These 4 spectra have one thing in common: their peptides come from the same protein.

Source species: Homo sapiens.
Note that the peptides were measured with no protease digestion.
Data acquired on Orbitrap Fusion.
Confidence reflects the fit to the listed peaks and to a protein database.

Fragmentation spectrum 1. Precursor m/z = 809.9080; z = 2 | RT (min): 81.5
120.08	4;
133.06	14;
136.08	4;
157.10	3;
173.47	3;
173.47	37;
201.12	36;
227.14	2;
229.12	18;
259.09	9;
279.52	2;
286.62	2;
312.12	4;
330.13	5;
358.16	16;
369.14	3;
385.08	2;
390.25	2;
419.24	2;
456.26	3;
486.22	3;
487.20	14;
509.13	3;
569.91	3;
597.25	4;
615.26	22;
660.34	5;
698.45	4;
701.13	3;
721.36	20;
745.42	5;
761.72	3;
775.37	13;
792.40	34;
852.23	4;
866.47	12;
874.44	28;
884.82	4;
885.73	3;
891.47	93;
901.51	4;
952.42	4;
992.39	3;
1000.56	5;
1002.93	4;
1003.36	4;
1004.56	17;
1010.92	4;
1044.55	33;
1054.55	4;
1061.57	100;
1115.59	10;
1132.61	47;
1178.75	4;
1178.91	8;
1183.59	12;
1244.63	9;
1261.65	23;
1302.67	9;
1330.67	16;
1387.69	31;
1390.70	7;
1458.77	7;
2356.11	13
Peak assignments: 120.08: F immonium | 133.06: y1 | 157.10: GV internal | 201.12: a2 | 229.12: b2 | 259.09: EE internal | 312.12: EEA-H2O internal | 330.13: EEA internal | 358.16: b3 | 456.26: VARE internal | 487.20: b4 | 597.25: b6-H2O | 615.26: b6 | 721.36: y6 | 775.37: y7-NH3 | 792.40: y7 | 874.44: y8-NH3 | 891.47: y8 | 1004.56: y9 | 1044.55: y10-NH3 | 1054.55: b10 | 1061.57: y10 | 1115.59: y11-NH3 | 1132.61: y11 | 1183.59: b11 | 1244.63: y12-NH3 | 1261.65: y12 | 1302.67: a12 | 1330.67: b12 | 1387.69: b13 | 1390.70: y13
Best candidate: DIEEAGIVAREFGVN
Reliability: 99%

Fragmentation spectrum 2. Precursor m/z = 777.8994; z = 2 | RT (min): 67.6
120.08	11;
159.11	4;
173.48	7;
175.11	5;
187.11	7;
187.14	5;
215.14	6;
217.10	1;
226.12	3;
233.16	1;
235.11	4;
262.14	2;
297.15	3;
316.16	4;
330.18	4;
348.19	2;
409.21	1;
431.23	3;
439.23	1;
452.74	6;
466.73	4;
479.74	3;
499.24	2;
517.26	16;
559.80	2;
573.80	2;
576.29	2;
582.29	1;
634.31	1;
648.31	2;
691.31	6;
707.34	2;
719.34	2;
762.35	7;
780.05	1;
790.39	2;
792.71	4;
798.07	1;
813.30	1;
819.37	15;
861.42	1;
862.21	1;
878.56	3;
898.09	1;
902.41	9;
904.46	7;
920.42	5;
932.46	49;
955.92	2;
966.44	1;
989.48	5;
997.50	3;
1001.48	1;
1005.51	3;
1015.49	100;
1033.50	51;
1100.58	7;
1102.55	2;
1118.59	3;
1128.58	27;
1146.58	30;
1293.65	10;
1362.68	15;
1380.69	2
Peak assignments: 120.08: F immonium | 159.11: SV-CO internal | 175.11: y2 | 187.11: SV internal | 187.14: IT-CO internal | 215.14: IT internal | 217.10: FS-H2O internal | 226.12: b3 | 235.11: FS internal | 262.14: y3 | 297.15: b4 | 330.18: IFS-H2O internal | 348.19: IFS internal | 409.21: y4 | 439.23: b6 | 466.73: b11++ | 517.26: b12++ | 573.80: b13++ | 576.29: b7 | 691.31: b8 | 762.35: b9 | 819.37: b10 | 904.46: a11 | 932.46: b11 | 1005.51: a12 | 1015.49: b12-H2O | 1033.50: b12 | 1118.59: a13 | 1128.58: b13-H2O | 1146.58: b13 | 1293.65: b14 | 1362.68: b15-H2O | 1380.69: b15
Best candidate: GPAAAAHDAGITIFSVG
Reliability: 99%

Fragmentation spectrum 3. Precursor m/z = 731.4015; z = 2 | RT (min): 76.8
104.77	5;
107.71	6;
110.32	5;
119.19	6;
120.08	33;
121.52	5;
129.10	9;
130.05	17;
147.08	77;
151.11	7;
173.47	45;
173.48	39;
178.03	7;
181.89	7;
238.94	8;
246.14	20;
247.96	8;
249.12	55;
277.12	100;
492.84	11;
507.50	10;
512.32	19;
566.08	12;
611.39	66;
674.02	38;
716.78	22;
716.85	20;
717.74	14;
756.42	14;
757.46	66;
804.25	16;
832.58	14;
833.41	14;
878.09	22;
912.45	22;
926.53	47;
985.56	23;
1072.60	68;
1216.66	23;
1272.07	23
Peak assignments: 120.08: F immonium | 130.05: y1-NH3 | 147.08: y1 | 246.14: y2 | 249.12: a2 | 277.12: b2 | 757.46: y8 | 833.41: b8 | 985.56: y10 | 1072.60: y11 | 1216.66: b12
Best candidate: FEISDIGAKIAAVQ
Reliability: 99%

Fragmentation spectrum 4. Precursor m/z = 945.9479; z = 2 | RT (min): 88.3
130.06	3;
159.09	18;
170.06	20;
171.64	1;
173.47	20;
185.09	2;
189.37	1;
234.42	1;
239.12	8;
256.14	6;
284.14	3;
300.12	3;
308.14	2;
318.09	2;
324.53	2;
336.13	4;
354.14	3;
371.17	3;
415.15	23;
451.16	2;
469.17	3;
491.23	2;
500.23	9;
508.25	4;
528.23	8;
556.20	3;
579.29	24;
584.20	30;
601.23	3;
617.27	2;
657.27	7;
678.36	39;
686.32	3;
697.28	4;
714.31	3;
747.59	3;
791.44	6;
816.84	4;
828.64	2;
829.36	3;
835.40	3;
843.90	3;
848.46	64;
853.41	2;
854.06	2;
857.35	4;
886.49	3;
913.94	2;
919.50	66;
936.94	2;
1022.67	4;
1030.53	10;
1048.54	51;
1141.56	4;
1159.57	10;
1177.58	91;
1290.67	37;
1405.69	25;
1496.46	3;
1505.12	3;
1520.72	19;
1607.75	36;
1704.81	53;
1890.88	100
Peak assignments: 159.09: W immonium | 185.09: PS internal | 256.14: a2 | 284.14: b2 | 300.12: PSD internal | 318.09: SDD internal | 371.17: b3 | 415.15: PSDD internal | 491.23: y4-NH3 | 508.25: y4 | 528.23: PSDDI internal | 579.29: y5 | 601.23: b5 | 657.27: PSDDIE internal | 678.36: y6 | 686.32: a6 | 714.31: b6 | 791.44: y7 | 843.90: y16-H2O++ | 848.46: y8 | 919.50: y9 | 936.94: prec-H2O++ | 1030.53: y10-H2O | 1048.54: y10 | 1159.57: y11-H2O | 1177.58: y11 | 1290.67: y12 | 1405.69: y13 | 1520.72: y14 | 1607.75: y15 | 1704.81: y16 | 1890.88: prec
Best candidate: WPSDDIEEAGIVAREFG
Reliability: 99%

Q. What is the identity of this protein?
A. Cochlin (COCH, O43405).

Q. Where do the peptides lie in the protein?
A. WPSDDIEEAGIVAREFG (277-293), DIEEAGIVAREFGVN (281-295), FEISDIGAKIAAVQ (397-410), GPAAAAHDAGITIFSVG (484-500).

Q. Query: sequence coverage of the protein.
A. Out of 550 residues, 50; that is 9%.